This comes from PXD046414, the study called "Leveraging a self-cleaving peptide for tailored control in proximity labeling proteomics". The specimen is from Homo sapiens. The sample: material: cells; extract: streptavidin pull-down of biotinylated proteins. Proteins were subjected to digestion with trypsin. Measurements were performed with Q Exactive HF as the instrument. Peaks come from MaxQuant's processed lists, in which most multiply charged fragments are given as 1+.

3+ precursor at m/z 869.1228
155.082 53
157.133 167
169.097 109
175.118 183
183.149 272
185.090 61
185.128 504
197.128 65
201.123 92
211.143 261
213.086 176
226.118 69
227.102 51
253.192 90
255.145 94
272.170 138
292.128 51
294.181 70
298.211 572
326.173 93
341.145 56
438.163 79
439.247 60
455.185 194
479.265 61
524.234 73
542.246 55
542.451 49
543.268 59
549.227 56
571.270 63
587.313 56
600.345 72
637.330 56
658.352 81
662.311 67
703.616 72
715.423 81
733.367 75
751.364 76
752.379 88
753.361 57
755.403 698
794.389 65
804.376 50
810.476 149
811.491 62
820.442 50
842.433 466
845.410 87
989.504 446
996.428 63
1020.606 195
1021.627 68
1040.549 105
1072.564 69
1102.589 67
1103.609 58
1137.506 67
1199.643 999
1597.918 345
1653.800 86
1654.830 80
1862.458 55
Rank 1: AILLPDLSEPNNEPLFSPASEVPR, probability 99%
Mods: none | Precursor mass error: +1.2 ppm | Explained intensity: 65% | Backbone bonds with an ion: 12 of 23 | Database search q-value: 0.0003 | Observed mass: 2604.347 Da | Stretches of unproven order: A1-I2, L4-E9, P10-E13, S20-V22
Ion assignments:
157.13	a2
169.10	internal PA
175.12	y1
183.15	internal LP-28
185.09	internal SP
185.13	b2
197.13	internal VP
201.12	internal LS
211.14	internal LP
213.09	internal PD
227.10	internal EP
255.15	y2-17
272.17	y2
298.21	b3
341.15	internal EPN
455.19	internal EPNN
542.25	internal PDLSE
587.31	y5
658.35	y6
755.40	y7
842.43	y8
989.50	y9
1102.59	y10
1199.64	y11
1653.80	y15